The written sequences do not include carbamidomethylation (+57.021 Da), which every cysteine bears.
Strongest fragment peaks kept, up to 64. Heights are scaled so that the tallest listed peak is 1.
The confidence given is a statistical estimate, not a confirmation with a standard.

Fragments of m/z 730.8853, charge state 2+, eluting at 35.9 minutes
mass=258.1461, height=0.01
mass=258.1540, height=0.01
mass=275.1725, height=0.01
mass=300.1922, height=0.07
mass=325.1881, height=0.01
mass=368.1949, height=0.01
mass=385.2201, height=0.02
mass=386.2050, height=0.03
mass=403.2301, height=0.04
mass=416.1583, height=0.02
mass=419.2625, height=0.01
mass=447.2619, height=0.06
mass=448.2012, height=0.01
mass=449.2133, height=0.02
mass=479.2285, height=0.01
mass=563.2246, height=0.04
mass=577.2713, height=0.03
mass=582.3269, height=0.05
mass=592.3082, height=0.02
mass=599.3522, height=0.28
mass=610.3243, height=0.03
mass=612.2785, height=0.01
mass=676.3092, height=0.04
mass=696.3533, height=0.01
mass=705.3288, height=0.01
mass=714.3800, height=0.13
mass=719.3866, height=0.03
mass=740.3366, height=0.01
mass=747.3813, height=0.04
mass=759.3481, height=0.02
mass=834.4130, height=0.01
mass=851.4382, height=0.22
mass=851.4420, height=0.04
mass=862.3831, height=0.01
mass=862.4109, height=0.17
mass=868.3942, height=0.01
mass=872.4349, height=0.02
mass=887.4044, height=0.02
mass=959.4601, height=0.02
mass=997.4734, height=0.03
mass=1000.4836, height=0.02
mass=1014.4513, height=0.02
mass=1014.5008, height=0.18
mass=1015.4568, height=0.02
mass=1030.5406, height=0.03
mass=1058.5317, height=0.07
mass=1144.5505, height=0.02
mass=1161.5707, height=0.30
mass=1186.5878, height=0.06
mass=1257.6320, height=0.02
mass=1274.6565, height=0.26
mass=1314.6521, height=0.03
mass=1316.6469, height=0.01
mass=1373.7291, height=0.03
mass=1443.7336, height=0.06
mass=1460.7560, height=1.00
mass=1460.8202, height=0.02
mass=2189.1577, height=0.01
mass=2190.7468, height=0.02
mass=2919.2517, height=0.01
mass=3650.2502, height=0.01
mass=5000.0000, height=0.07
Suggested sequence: SVIFYHDPVQQK 0.99
Calculated mass: 1459.7460 Da; Error: +6.9 ppm; Share of listed intensity explained: 86%; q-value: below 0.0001; Precursor neutral mass: 1459.756 Da; Stretches of unproven order: none
Fragment annotation: {"1460.7560": "precursor", "1161.5707": "y9", "599.3522": "y5", "1274.6565": "y10", "851.4382": "y7", "1014.5008": "y8", "862.4109": "b7", "714.3800": "y6", "1058.5317": "b9", "300.1922": "b3", "1186.5878": "b10", "447.2619": "b4", "582.3269": "y5-NH3", "747.3813": "b6", "403.2301": "y3", "563.2246": "int. FYHD", "719.3866": "a6", "386.2050": "y3-NH3", "610.3243": "b5", "1030.5406": "a9", "997.4734": "y8-NH3", "1373.7291": "y11", "1314.6521": "b11", "385.2201": "y3-H2O", "959.4601": "b8", "416.1583": "int. YHD", "1257.6320": "y10-NH3", "449.2133": "int. HDPV", "592.3082": "b5-H2O", "1144.5505": "y9-NH3", "258.1461": "y2-NH3", "275.1725": "y2", "834.4130": "y7-NH3", "419.2625": "a4", "448.2012": "int. FYH", "325.1881": "int. PVQ"}

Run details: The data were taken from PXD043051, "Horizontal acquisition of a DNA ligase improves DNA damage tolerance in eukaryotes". In terms of species, the sample is from Adineta vaga. Experimental condition: material: whole animal soluble protein extract. The peptides result from digestion with trypsin. Source instrument: timsTOF Pro.